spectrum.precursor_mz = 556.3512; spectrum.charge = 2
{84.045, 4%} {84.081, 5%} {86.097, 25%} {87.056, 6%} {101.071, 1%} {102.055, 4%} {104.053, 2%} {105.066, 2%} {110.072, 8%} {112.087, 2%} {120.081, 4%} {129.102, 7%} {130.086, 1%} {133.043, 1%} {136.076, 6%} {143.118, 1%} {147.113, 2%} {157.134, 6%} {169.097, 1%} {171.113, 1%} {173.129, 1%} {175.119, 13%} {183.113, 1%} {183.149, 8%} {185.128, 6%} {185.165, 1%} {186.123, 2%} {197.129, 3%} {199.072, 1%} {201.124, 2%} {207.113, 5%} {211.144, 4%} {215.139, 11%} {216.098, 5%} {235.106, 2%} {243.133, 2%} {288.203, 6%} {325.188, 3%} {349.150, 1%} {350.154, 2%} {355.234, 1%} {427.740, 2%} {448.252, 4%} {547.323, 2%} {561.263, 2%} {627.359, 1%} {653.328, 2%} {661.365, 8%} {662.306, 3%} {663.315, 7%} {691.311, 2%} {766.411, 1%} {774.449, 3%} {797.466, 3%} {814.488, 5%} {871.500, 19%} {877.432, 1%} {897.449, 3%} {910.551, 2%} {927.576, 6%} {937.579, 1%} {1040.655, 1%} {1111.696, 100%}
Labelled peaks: y1 +R at 175.119 | y7 at 814.488 | y8 +L at 927.576 | y9 +L at 1040.655 | b2 +AL at 185.128 | b4 +LG at 355.234 | b9 at 937.579 | y5-NH3 at 627.359 | y7-NH3 at 797.466 | y8-NH3 at 910.551 | a2 at 157.134 | precursor at 1111.696 | E-H2O immonium at 84.045 | L/I immonium at 86.097 | E immonium at 102.055 | R-NH3 immonium at 112.087
Possible peptides:
1) ALLGLEAIRR | very high
Formula: C49H90N16O13; Calculated monoisotopic mass: 1110.6873 Da; Precursor mass error: +0.5 ppm; Bonds covered: 5 of 9; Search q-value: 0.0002; Source protein: Sarcosine dehydrogenase, mitochondrial (NEMVEDRAFT_v1g174872, A7SVT6); Protein positions: 830-839; Species: Nematostella vectensis; Residues whose order the peaks leave open: L5-R9

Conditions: Sampled organism(s): Nematostella vectensis. Proteolysis was carried out with trypsin. Mass spectrometer used: Q Exactive. Note that fragments of known charge are reported as if singly charged.